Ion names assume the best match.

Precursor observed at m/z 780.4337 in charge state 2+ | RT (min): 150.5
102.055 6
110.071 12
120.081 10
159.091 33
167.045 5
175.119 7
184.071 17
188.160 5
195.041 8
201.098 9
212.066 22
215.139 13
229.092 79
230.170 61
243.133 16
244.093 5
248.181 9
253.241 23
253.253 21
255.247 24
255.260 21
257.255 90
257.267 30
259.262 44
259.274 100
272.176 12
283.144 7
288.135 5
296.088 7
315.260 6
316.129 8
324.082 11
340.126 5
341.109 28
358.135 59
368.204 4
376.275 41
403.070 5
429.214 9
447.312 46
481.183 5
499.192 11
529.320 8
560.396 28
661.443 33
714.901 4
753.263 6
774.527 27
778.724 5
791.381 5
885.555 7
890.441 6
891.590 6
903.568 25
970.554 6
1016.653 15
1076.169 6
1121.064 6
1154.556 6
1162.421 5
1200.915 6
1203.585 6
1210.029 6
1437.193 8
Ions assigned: 229.092: b2; 230.170: cleaved tag; 358.135: b3; 447.312: y2; 376.275: y1; 661.443: y4; 159.091: imm. W; 560.396: y3; 341.109: b3-NH3; 774.527: y5; 903.568: y6; 212.066: b2-NH3; 1016.653: y7; 429.214: internal-EWL; 201.098: a2; 885.555: y6-H2O; 102.055: imm. E; 340.126: b3-H2O; 714.901: y10-NH3 2+
Candidate: NNEWLELTLAK[+229.1629] [0.99]
Theoretical neutral mass: 1558.8558 Da | Error: -1.9 ppm | Cleavages seen: 9 of 10 | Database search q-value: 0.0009 | Measured neutral mass: 1558.853 Da

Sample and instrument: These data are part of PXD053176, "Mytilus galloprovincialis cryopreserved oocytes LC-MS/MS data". This sample is of Mytilus galloprovincialis origin. Experimental condition: material: oocytes; multiplexed conditions: seawater control, DMSO 1.5 M, ethylene glycol 1.5 M, each cryoprotectant with flash freezing or monitored slow freezing; fraction: 5. Peptides were generated by digestion with trypsin. Mass spectrometer: LTQ Orbitrap Elite.